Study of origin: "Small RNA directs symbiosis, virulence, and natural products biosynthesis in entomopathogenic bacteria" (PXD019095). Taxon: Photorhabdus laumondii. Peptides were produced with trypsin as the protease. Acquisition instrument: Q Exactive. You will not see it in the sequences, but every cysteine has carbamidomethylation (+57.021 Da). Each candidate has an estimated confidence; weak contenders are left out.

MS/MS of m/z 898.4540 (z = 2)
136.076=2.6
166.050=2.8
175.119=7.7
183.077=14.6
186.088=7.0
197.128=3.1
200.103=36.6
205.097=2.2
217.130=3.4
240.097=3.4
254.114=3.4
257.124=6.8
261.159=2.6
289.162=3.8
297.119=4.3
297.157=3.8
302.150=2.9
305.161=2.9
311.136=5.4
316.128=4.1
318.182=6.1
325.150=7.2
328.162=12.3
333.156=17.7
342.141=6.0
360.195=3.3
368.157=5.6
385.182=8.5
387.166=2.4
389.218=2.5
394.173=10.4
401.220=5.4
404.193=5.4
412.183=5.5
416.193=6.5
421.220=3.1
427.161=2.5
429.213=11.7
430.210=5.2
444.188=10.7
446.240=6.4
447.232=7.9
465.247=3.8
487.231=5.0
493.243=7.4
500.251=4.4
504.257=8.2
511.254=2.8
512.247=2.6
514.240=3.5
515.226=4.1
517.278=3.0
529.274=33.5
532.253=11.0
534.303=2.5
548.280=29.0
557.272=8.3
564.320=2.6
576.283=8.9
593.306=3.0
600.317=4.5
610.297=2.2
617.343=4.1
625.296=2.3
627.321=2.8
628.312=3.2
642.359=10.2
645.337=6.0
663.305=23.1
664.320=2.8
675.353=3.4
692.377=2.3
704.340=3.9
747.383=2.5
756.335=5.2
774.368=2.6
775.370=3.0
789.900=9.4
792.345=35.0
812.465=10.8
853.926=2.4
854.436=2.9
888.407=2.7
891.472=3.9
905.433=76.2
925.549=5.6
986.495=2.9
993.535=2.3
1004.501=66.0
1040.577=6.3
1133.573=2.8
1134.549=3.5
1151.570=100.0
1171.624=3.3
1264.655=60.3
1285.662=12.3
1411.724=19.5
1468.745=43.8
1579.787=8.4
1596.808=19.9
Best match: AQQGFLFVLEDTSANR
Confidence in the match: very strong
Lower-ranked matches: nothing close
Molecular formula: C79H122N22O26 | Theoretical neutral mass: 1794.8901 Da | Error: +1.9 ppm | Matched intensity: 72% | From protein: Arginine N-succinyltransferase (astA, Q7N2G8) | Position in protein: 54-69 | Neutral mass: 1794.893 Da
Peaks accounted for:
y10	1151.570
y8	905.433
y9	1004.501
y11	1264.655
y13	1468.745
b2	200.103
y7	792.345
y5	548.280
y6	663.305
y14	1596.808
y12	1411.724
int. QGF	333.156
b2-NH3	183.077
b3	328.162
b5	532.253
y14-H2O^2+	789.900
y10^2+	576.283
b4	385.182
y14-NH3	1579.787
a5	504.257
y4	447.232
y1	175.119
int. QG	186.088
int. QQ	257.124
int. QGFL	446.240
int. GFL	318.182
b6	645.337
b4-NH3	368.157
b3-NH3	311.136
b5-NH3	515.226
a6	617.343
b8	891.472
y2	289.162
int. GFLF	465.247
y10-NH3	1134.549
b5-H2O	514.240
b6-NH3	628.312
y9-H2O	986.495
y15-H2O^2+ 13C	854.436
y6 13C	664.320
b6-H2O	627.321
y8-NH3	888.407
int. FL	261.159
y15-H2O^2+	853.926
int. GF	205.097